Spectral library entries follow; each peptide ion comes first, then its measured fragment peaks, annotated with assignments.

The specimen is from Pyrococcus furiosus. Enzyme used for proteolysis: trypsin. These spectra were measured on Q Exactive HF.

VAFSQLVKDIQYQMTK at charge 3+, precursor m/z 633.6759
111.08:33 / 113.06:40 / 120.08:999 = imm F / 123.08:65 / 129.10:470 = y1-H2O / 130.09:180 = y1-NH3 / 131.07:35 / 133.07:87
136.08:301 = imm Y / 137.09:32 / 141.10:84 / 143.12:660 = a2 / 147.11:250 = y1 / 155.12:74 / 171.11:389 = b2 / 175.12:91
183.14:264 / 197.10:65 / 200.14:425 / 207.11:128 = internal FS-CO / 211.13:132 / 213.12:85 / 216.10:248 = internal SQ / 219.11:74 = internal AF
225.17:33 / 228.14:124 / 235.11:80 = internal FS / 237.12:140 / 248.16:139 = y2 / 264.17:56 / 265.12:110 / 282.12:38
292.13:61 = internal QY / 311.17:46 = internal SQL-H2O / 312.16:56 / 329.18:168 = internal SQL / 336.16:151 / 345.16:70 = internal FSQ-H2O / 346.17:32 / 363.17:66 = internal FSQ
370.18:40 / 379.20:152 = y3 / 459.30:43 / 476.25:91 = internal FSQL / 490.24:53 = y4-NH3 / 507.26:82 = y4 / 508.28:43 / 547.30:38
589.31:49 / 604.75:43 / 670.33:53 = y5 / 730.40:71 / 791.42:90 = y13++ / 798.38:57 = y6 / 894.56:51 / 911.47:54 = y7
1026.48:129 / 1057.62:154 / 1154.59:194 = y9 / 1253.64:117 / 1255.63:42 / 1267.76:89 / 1366.73:48 = y11 / 1790.11:51
Confidence: secure, 99%

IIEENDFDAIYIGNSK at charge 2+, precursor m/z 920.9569
120.08:76 = imm F / 129.10:66 = y1-H2O / 136.08:44 = imm Y / 147.11:64 = y1 / 199.18:999 = a2 / 213.09:29 / 215.14:67 = internal IE-CO / 226.08:20
227.18:437 = b2 / 230.08:47 = internal ND / 231.10:49 = internal EE-CO / 234.15:144 = y2 / 241.08:110 = internal EE-H2O / 243.13:128 = internal IE / 244.11:20 / 249.16:46 = internal IY-CO
259.09:116 = internal EE / 263.10:28 = internal DF / 277.16:53 = internal IY / 300.16:57 = internal DAI / 331.16:32 = y3-NH3 / 334.14:33 = internal FDA / 341.11:35 = internal END-H2O / 348.19:141 = y3
355.13:93 = internal EEN-H2O / 356.21:112 = b3 / 359.12:44 = internal END / 370.17:54 / 372.18:61 = internal IEE / 373.13:24 = internal EEN / 378.13:35 = internal DFD / 388.18:100 = y4-NH3
405.21:619 = y4 / 406.21:106 / 448.22:34 = internal YIGN / 449.17:34 = internal DFDA / 463.22:44 = internal DAIY / 470.15:138 / 485.26:20 = b4 / 488.16:53 = internal EEND
492.17:32 = internal NDFD / 501.27:42 = y5-NH3 / 518.29:342 = y5 / 562.25:29 / 563.21:32 / 586.18:19 / 601.25:29 / 603.21:28
664.33:41 = y6-NH3 / 681.36:469 = y6 / 731.59:20 / 732.25:33 / 794.45:110 = y7 / 803.28:18 / 804.27:19 / 865.48:122 = y8
980.51:104 = y9 / 1127.57:78 = y10 / 1242.61:42 = y11 / 1243.60:37 / 1356.65:51 = y12 / 1357.63:42 / 1485.66:36 = y13 / 1614.71:38 = y14
Confidence: secure, 99%

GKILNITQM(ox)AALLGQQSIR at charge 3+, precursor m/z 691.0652
120.08:77 / 127.34:39 / 128.07:230 / 129.10:363 / 136.08:129 / 160.32:32 / 165.06:58 / 173.13:220 = internal SI-CO
175.12:212 = y1 / 186.12:214 / 199.18:45 / 200.14:122 = internal LN-CO / 201.12:77 = internal SI / 228.14:62 = internal LN / 253.13:77 / 261.20:39
288.20:53 = y2 / 299.21:46 = b3 / 352.64:38 / 375.23:119 = y3 / 380.21:53 / 385.18:38 / 396.23:46 / 486.27:49 = y4-NH3
503.29:81 = y4 / 508.29:86 = b9++ / 526.33:41 / 535.30:36 / 570.80:42 = b11-NH3++ / 631.35:106 = y5 / 671.35:49 = y6-NH3 / 680.36:93
688.37:999 = y6 / 733.12:42 / 801.46:548 = y7 / 827.44:67 / 914.54:340 = y8 / 985.59:66 = y9 / 986.59:67 = y9 isotope / 1057.63:47
1157.64:51 = b11 / 1183.56:46 / 1226.59:43 / 1708.59:42
Confidence: secure, 99%